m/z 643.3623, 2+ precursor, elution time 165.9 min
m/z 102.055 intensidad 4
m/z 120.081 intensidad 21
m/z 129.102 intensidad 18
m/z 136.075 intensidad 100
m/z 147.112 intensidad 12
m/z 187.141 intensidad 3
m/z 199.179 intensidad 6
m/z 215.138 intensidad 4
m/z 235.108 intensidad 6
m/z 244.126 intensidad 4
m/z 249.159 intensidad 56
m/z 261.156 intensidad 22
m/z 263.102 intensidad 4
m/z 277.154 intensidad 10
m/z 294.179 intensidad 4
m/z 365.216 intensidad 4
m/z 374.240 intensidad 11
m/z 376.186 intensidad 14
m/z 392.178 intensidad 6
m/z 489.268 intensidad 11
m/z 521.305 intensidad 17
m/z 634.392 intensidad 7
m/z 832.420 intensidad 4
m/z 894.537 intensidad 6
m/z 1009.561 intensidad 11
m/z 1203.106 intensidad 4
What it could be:
* YLDFLIFLNK: high, 99%
Elemental formula: C65H96N12O15 | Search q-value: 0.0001 | Protein match: mRNA 3'-end-processing protein RNA14 (RNA14, P25298) | Location: 489-498 | Taxon: Saccharomyces cerevisiae | Order not shown by the fragments: Y1-L2, F4-L5
Marked peaks: 147.112: y1 | 261.156: y2 | 374.240: y3 | 521.305: y4 | 634.392: y5 | 894.537: y7 | 1009.561: y8 | 277.154: b2 | 392.178: b3 | 129.102: y1-H2O | 244.126: y2-NH3 | 249.159: a2 | 235.108: internal DF-CO | 263.102: internal DF | 376.186: internal LDF | 489.268: internal LDFL | 120.081: imm(F) | 136.075: imm(Y)

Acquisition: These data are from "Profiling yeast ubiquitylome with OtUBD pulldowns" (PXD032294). Species of origin: Saccharomyces cerevisiae. Peptides were produced with trypsin as the protease. The mass spectrometer used for acquisition was Q Exactive.